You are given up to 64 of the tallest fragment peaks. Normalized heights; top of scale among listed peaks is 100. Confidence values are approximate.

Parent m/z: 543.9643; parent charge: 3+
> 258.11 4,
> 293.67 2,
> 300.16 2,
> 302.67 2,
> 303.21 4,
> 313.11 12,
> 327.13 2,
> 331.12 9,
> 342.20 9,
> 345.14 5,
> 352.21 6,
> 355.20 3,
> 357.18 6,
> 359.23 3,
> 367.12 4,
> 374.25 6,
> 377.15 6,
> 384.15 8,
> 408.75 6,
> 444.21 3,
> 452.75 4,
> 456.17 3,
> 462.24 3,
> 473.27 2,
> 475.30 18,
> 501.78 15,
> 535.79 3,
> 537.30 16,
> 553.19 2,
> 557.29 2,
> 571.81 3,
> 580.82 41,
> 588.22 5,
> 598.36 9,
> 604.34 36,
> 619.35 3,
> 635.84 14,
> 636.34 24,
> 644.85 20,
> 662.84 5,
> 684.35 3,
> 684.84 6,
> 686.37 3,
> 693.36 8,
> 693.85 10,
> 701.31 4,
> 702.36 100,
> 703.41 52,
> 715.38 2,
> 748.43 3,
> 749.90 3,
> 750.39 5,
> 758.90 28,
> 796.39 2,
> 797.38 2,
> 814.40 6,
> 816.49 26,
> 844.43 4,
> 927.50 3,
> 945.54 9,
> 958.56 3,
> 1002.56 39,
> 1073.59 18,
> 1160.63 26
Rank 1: LLDQSAGEIVETAKR (very high, 99%)
Mass error: -1.4 ppm
Matched intensity: 86%
Bonds covered: 13 of 14
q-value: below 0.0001
Source protein: Small ribosomal subunit protein uS10 (rpsJ, Q1D775)
Organism: Myxococcus xanthus
Measured neutral mass: 1628.871 Da
Residues the ladder does not order: K14-R15
Annotated peaks:
* 303.21 = y2 +KR
* 374.25 = y3 +A
* 475.30 = y4 +T
* 604.34 = y5 +E
* 302.67 = y5^2
* 703.41 = y6 +V
* 352.21 = y6^2
* 816.49 = y7 +I
* 408.75 = y7^2
* 945.54 = y8 +E
* 473.27 = y8^2
* 1002.56 = y9 +G
* 501.78 = y9^2
* 1073.59 = y10 +A
* 537.30 = y10^2
* 1160.63 = y11 +S
* 580.82 = y11^2
* 644.85 = y12^2 +Q
* 702.36 = y13^2 +D
* 758.90 = y14^2 +L
* 342.20 = b3 +LLD
* 557.29 = b5 +QS
* 814.40 = b8 +AGE
* 293.67 = y5-18^2
* 571.81 = y11-18^2
* 635.84 = y12-18^2
* 636.34 = y12-17^2
* 693.36 = y13-18^2
* 693.85 = y13-17^2
* 749.90 = y14-18^2
* 750.39 = y14-17^2
* 796.39 = b8-18
* 258.11 = internal AGE
* 300.16 = internal GEI
* 313.11 = internal DQS-18
* 331.12 = internal DQS
* 345.14 = internal SAGE
* 357.18 = internal LDQ
* 444.21 = internal LDQS

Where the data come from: Sample origin: Myxococcus xanthus DK 1622. Sample details: strain: DK1622 background; material: cells. The protein sample was treated with trypsin for digestion. How were the spectra acquired? On Orbitrap Exploris 480, using HCD.